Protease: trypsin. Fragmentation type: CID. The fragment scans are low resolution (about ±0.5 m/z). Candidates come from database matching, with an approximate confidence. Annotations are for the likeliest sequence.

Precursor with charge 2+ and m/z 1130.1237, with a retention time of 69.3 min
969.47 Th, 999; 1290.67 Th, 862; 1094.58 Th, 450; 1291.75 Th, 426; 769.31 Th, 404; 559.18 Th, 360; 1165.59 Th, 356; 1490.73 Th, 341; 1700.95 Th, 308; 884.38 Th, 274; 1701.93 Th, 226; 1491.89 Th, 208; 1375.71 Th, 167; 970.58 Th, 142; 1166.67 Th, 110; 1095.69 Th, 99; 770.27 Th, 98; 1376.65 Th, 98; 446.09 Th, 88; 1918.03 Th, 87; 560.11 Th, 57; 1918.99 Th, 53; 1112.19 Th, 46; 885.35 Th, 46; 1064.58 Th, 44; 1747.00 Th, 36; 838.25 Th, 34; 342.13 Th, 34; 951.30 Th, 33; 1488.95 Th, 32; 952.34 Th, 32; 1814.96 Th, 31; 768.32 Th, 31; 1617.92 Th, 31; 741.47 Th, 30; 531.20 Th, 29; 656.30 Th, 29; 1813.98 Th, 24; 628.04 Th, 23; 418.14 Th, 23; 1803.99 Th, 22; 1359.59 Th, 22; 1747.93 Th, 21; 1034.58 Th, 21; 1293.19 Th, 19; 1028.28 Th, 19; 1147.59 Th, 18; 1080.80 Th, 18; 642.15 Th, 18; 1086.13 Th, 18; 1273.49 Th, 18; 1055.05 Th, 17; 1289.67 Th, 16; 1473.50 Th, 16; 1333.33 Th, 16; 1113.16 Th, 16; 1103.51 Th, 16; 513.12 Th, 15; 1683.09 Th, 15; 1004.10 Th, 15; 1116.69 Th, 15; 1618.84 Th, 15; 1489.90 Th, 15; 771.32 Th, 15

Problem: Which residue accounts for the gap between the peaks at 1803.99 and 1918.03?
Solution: Observed 114.04, residue mass 114.04, matched to asparagine (N).

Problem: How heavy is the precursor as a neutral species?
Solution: The value is 2258.233 Da, the product of (m/z − 1.00728) and 2.

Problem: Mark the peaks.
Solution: 342.13 -> y3, 418.14 -> a2, 446.09 -> b2, 531.20 -> a3, 559.18 -> b3, 560.11 -> b3 iso1, 656.30 -> b4, 741.47 -> a5, 769.31 -> b5, 770.27 -> b5 iso1, 884.38 -> b6, 885.35 -> b6 iso1, 951.30 -> y9-H2O, 969.47 -> y9, 970.58 -> y9 iso1, 1094.58 -> b8, 1095.69 -> b8 iso1, 1147.59 -> y11-H2O, 1165.59 -> y11, 1166.67 -> y11 iso1, 1290.67 -> b10, 1291.75 -> b10 iso1, 1375.71 -> y13, 1376.65 -> y13 iso1, 1488.95 -> b12, 1489.90 -> b12 iso1, 1490.73 -> y14, 1491.89 -> y14 iso1, 1617.92 -> b13, 1618.84 -> b13 iso1, 1700.95 -> y16, 1701.93 -> y16 iso1, 1747.00 -> b14, 1747.93 -> b14 iso1, 1803.99 -> b15, 1813.98 -> y17, 1814.96 -> y17 iso1, 1918.03 -> b16, 1918.99 -> b16 iso1

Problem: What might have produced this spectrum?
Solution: (tmt)-SELPLDPLPVPTEEGNPLL
Probability correct: 99%
Runners-up: none

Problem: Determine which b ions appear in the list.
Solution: b2, b3, b4, b5, b6, b8, b10, b12, b13, b14, b15 and b16.

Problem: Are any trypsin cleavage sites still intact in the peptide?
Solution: Zero.